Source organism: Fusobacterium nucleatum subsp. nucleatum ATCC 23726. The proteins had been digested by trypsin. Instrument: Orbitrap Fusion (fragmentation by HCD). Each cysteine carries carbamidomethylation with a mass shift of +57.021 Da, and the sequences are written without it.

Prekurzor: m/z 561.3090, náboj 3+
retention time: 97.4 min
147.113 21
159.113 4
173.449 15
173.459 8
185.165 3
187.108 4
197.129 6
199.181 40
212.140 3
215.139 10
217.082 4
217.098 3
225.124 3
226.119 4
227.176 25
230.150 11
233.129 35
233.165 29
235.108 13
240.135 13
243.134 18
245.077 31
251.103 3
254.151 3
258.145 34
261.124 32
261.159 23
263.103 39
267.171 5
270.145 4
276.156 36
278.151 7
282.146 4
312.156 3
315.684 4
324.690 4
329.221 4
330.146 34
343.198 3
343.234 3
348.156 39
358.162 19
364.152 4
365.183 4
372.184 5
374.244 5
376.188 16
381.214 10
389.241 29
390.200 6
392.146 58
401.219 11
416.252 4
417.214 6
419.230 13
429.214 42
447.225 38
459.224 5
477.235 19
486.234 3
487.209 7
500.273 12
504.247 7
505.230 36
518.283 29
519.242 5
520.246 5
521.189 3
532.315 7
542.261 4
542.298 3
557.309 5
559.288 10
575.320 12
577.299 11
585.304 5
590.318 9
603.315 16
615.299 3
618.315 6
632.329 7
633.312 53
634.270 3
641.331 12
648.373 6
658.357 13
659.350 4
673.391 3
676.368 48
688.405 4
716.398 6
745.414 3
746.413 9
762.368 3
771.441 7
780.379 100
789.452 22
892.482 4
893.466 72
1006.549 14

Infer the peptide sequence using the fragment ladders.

The precursor at m/z 561.3090, charge 3+, has a neutral mass of 1680.905 Da.

Start at 19.018 (water plus a proton) and follow the y series from the C-terminus:
y1 147.113: +128.095 = K
y2 276.156: +129.043 = E
y3 389.241: +113.085 = L/I
y4 518.283: +129.042 = E
y5 633.312: +115.029 = D
y6 780.379: +147.067 = F
y7 893.466: +113.087 = L/I
y8 1006.549: +113.083 = L/I
Last y ion to MH+: 675.36 = an unread stretch

b series from the N-terminal end, starting value H+ (1.007):
b2 230.150: +229.143 = a gap that may be K + T (this step gives no order)
b(n) 577.299: +347.149 = an unread stretch
b(n) 676.368: +99.069 = V
b(n) 789.452: +113.084 = L/I

From these steps alone: (229.143 Da)(347.149 Da)VLLFDELEK. L stands for leucine or isoleucine, which have the same mass.

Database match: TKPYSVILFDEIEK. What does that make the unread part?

229.143 Da is TK, whose residues add up to 229.143.
347.149 Da is PYS, whose residues add up to 347.148.
The peptide's calculated mass is 1680.897 Da.

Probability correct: 99%
Ions assigned: y1 at 147.113, b2-H2O at 212.140, b2 at 230.150, y2-H2O at 258.145, y2 at 276.156, internal PYS-H2O at 330.146, internal PYS at 348.156, internal DEI at 358.162, internal ILF at 374.244, internal LFD at 376.188, y3 at 389.241, internal FDE at 392.146, internal PYSV at 447.225, y4-H2O at 500.273, internal LFDE at 505.230, y4 at 518.283, b5-H2O at 559.288, b5 at 577.299, y5-H2O at 615.299, y5 at 633.312, a6 at 648.373, b6-H2O at 658.357, internal PYSVIL at 673.391, b6 at 676.368, y6-H2O at 762.368, b7-H2O at 771.441, y6 at 780.379, b7 at 789.452, y7 at 893.466, y8 at 1006.549